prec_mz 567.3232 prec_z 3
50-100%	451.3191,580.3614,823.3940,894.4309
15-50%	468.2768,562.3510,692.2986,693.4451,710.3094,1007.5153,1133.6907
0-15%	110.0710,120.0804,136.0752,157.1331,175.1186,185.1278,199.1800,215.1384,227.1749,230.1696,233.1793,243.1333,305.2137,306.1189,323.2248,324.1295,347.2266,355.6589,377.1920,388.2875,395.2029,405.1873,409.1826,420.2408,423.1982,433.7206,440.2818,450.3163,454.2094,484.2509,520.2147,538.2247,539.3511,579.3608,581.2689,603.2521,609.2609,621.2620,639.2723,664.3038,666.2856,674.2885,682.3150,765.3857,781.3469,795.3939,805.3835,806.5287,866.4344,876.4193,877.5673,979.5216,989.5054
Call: EGHVDTALALLEK(tmtpro)
Conf.: near certain, 99%
Other candidates: none
Elemental formula: C69[13C]7H127N17[15N]2O24
Theoretical neutral mass: 1698.9477 Da
Error: +0.0 ppm
Cleavages seen: 10 of 12
Protein's organism: Mus musculus
Neutral mass: 1698.948 Da
What each peak is: y1 = 451.3191 | y2 = 580.3614 | y3 = 693.4451 | y3++ = 347.2266 | y4 = 806.5287 | y5 = 877.5673 | b3 = 324.1295 | b4 = 423.1982 | b5 = 538.2247 | b6 = 639.2723 | b7 = 710.3094 | b7++ = 355.6589 | b8 = 823.3940 | b9 = 894.4309 | b10 = 1007.5153 | y2-H2O = 562.3510 | b3-H2O = 306.1189 | b4-H2O = 405.1873 | b5-H2O = 520.2147 | b6-H2O = 621.2620 | b7-H2O = 692.2986 | b8-H2O = 805.3835 | b9-H2O = 876.4193 | b10-H2O = 989.5054 | a4 = 395.2029 | a7 = 682.3150 | a8 = 795.3939 | a9 = 866.4344 | a10 = 979.5216 | AL-CO internal = 157.1331 | AL internal = 185.1278 | LL-CO internal = 199.1800 | LE-CO internal = 215.1384 | LL internal = 227.1749 | LE internal = 243.1333 | GHVD internal = 409.1826 | immonium H = 110.0710 | whole tag = 305.2137

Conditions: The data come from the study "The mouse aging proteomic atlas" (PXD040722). The sample analysed here came from Mus musculus. Experimental condition: strain: C57BL/6J; genotype: wild type; mixed in run: ages 6, 15, 24 and 30 months. Peptides were generated by digestion with trypsin. Tandem mass spectra were obtained on Orbitrap Fusion Lumos.